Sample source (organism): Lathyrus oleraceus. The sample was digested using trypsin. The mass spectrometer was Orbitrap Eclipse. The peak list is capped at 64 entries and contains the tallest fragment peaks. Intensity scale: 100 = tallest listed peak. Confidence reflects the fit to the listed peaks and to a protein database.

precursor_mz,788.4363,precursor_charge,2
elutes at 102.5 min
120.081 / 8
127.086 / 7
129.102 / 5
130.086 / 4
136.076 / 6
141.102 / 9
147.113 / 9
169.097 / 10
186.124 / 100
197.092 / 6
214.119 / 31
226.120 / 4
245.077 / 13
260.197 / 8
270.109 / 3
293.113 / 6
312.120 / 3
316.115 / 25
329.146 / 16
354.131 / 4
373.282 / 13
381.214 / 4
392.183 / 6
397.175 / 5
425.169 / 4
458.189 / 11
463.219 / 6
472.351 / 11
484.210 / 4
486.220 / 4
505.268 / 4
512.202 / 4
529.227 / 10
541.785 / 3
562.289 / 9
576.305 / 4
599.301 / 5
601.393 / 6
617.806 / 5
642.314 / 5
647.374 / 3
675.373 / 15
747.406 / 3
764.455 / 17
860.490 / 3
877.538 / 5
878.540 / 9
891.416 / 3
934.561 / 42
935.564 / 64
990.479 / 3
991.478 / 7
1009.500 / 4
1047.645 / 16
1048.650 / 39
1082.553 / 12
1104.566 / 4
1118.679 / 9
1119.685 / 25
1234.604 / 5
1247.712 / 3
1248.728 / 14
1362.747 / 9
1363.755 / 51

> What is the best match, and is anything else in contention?
NVDEALGIYEVLIK (high)

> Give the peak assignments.
129.102 [y(1)-H2O] | 130.086 [y(1)-NH3] | 136.076 [immonium Y] | 147.113 [y(1)] | 186.124 [a(2)] | 197.092 [b(2)-NH3] | 214.119 [b(2)] | 245.077 [int. DE] | 260.197 [y(2)] | 293.113 [int. YE] | 312.120 [b(3)-NH3] | 316.115 [int. DEA] | 329.146 [b(3)] | 373.282 [y(3)] | 392.183 [int. YEV] | 458.189 [b(4)] | 463.219 [int. GIYE] | 472.351 [y(4)] | 505.268 [int. IYEV] | 512.202 [b(5)-NH3] | 529.227 [b(5)] | 601.393 [y(5)] | 642.314 [b(6)] | 764.455 [y(6)] | 877.538 [y(7)] | 934.561 [y(8)] | 1047.645 [y(9)] | 1118.679 [y(10)] | 1247.712 [y(11)] | 1362.747 [y(12)]

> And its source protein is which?
Protein SLOW GREEN 1, chloroplastic (KIW84_072198, A0A9D4ZX40, Pisum sativum), residues 268 to 281.

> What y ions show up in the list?
y1, y2, y3, y4, y5, y6, y7, y8, y9, y10, y11 and y12.

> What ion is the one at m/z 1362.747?
What appears at m/z 1362.747 is y(12), namely the last 12 residues (DEALGIYEVLIK), charge 1+.

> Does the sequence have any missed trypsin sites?
There are none.